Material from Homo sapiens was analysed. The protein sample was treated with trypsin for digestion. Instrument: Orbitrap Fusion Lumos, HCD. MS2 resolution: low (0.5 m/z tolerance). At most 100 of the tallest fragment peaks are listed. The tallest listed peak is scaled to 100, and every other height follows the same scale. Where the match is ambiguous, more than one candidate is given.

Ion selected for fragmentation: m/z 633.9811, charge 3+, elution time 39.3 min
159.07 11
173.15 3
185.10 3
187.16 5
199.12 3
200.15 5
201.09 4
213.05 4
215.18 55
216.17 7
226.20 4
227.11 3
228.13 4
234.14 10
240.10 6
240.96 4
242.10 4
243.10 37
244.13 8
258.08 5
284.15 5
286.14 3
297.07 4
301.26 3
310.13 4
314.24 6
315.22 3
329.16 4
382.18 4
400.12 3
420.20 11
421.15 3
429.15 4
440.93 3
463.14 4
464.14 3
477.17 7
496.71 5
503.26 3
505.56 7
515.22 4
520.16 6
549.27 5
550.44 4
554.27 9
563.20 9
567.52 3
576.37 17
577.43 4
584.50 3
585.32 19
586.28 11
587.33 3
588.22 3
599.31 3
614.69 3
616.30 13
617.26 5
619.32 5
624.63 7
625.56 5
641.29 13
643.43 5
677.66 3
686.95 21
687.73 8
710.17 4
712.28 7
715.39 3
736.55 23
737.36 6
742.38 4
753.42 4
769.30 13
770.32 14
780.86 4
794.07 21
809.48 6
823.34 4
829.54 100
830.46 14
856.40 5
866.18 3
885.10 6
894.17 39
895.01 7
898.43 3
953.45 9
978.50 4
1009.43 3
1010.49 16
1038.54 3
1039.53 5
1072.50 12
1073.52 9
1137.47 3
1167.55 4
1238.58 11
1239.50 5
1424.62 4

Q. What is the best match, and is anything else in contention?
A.
* LEADVSGRPPPTMEWSK (0.99)

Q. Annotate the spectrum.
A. 159.07 [imm(W)] | 215.18 [a2] | 234.14 [y2] | 243.10 [b2] | 286.14 [a3] | 314.24 [b3] | 420.20 [y3] | 421.15 [y3 isotope] | 429.15 [b4] | 549.27 [y4] | 643.43 [y11++] | 686.95 [y12++] | 736.55 [y13++] | 794.07 [y14++] | 829.54 [y15++] | 894.17 [y16++] | 1072.50 [y9] | 1073.52 [y9 isotope]

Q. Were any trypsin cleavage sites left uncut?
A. Missed cleavages: none.

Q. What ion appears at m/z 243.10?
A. m/z 243.10 is labelled b2, which refers to the first 2 residues (LE), charge 1+.